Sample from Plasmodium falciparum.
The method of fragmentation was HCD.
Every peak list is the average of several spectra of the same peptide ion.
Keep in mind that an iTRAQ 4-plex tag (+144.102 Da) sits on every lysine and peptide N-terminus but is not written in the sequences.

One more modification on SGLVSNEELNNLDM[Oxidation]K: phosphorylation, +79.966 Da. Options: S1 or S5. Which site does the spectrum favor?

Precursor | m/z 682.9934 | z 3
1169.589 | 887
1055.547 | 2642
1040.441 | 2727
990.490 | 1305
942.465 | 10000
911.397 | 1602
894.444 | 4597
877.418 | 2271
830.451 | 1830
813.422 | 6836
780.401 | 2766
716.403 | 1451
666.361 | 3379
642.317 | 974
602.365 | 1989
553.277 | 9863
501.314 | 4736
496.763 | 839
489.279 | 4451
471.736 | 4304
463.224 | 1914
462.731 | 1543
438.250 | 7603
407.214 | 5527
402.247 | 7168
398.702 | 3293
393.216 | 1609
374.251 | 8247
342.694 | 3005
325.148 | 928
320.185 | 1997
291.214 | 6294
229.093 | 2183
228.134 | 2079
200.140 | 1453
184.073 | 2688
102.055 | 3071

A modification at S5 accounts for b(3) at 402.247 and b(4) at 501.314, whereas one at S1 does not. S5 carries the modification: SGLVS[Phospho]NEELNNLDM[Oxidation]K.

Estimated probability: 0.99
Assigned peaks: 102.055 = imm(E) | 200.140 = LN-CO internal | 228.134 = LN internal | 229.093 = NN internal | 291.214 = y(1) | 374.251 = a(3) | 402.247 = b(3) | 438.250 = y(2) | 489.279 = y(3)-CH4SO | 501.314 = b(4) | 553.277 = y(3) | 602.365 = y(4)-CH4SO | 666.361 = y(4) | 716.403 = y(5)-CH4SO | 780.401 = y(5) | 813.422 = b(7)-H3PO4 | 830.451 = y(6)-CH4SO | 877.418 = y(6)-NH3 | 894.444 = y(6) | 911.397 = b(7) | 942.465 = b(8)-H3PO4 | 1040.441 = b(8) | 1055.547 = b(9)-H3PO4 | 1169.589 = b(10)-H3PO4